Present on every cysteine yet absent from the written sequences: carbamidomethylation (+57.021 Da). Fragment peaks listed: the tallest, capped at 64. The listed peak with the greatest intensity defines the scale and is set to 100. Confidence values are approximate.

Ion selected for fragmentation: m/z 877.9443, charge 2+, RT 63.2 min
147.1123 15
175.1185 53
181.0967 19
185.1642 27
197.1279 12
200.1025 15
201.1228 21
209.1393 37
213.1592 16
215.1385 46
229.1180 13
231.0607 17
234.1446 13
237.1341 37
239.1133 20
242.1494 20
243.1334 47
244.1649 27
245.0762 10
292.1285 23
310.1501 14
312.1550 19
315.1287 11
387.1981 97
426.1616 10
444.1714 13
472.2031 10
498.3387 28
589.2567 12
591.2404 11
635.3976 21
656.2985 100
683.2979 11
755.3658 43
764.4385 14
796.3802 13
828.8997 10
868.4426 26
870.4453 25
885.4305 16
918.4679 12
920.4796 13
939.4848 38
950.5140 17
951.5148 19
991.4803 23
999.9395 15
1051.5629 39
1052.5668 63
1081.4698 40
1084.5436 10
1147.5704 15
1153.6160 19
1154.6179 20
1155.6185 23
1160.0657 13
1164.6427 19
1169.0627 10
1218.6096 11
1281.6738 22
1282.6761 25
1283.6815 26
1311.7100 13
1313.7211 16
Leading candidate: EDAQFITWEHPLIR
Confidence: 99%
Formula: C81H119N21O23; Calculated mass: 1753.8788 Da; From protein: RNA polymerase-associated protein RapA (rapA, P60241); Organism: Escherichia coli; Neutral mass: 1753.874 Da
Matched peaks: 175.1185 (y1+) | 245.0762 (b2+) | 426.1616 (b4-H2O+) | 444.1714 (b4+) | 498.3387 (y4+) | 591.2404 (b5+) | 635.3976 (y5+) | 764.4385 (y6+) | 950.5140 (y7+) | 951.5148 (y7+ isotope) | 1051.5629 (y8+) | 1164.6427 (y9+) | 1311.7100 (y10+)

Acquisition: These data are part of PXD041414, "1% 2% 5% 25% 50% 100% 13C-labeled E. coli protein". Species: Escherichia coli. Sample details: material: cells; medium: M9 minimal medium with glucose; extract: TCA-acetone protein extract, FASP tryptic digest; treatment: 13C-glucose labelling; dose: 5% 13C atom abundance. Digestion enzyme: trypsin. Peptides were fragmented with HCD and the spectra were recorded on Orbitrap Fusion.